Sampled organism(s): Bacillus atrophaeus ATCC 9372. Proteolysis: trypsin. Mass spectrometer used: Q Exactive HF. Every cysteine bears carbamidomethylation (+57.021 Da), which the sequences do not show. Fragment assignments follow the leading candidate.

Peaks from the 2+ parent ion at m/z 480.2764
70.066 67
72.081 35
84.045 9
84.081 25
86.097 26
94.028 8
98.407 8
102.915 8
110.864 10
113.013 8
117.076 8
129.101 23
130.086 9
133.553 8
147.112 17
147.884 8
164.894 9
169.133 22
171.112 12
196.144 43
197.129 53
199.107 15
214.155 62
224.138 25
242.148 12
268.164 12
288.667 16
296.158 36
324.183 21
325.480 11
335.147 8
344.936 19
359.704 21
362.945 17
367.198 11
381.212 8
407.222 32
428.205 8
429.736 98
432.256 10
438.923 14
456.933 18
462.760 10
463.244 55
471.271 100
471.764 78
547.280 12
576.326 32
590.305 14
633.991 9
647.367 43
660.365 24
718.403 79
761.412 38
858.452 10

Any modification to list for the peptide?
No, none.

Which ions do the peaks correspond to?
[(147.112, "y1"), (463.244, "y3"), (576.326, "y4"), (288.667, "y4²⁺"), (647.367, "y5"), (324.183, "y5²⁺"), (718.403, "y6"), (359.704, "y6²⁺"), (242.148, "b2"), (407.222, "b7²⁺"), (129.101, "y1-H2O"), (130.086, "y1-NH3"), (224.138, "b2-H2O"), (296.158, "b3-NH3"), (367.198, "b4-NH3"), (214.155, "a2"), (471.271, "p-H2O²⁺"), (471.764, "p-NH3²⁺"), (84.045, "imm Q-NH3"), (84.081, "imm K-NH3"), (86.097, "imm L/I")]

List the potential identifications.
1. QLAAICRK (99%)

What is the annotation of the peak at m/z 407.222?
The signal at m/z 407.222 is annotated b7²⁺: the first 7 residues (QLAAICR), charge 2+.

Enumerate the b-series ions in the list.
b2 and b7.

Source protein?
Lon protease (lon, A0ABM5LZH6), residues 546 to 553.

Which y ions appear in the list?
y1, y3, y4, y5 and y6.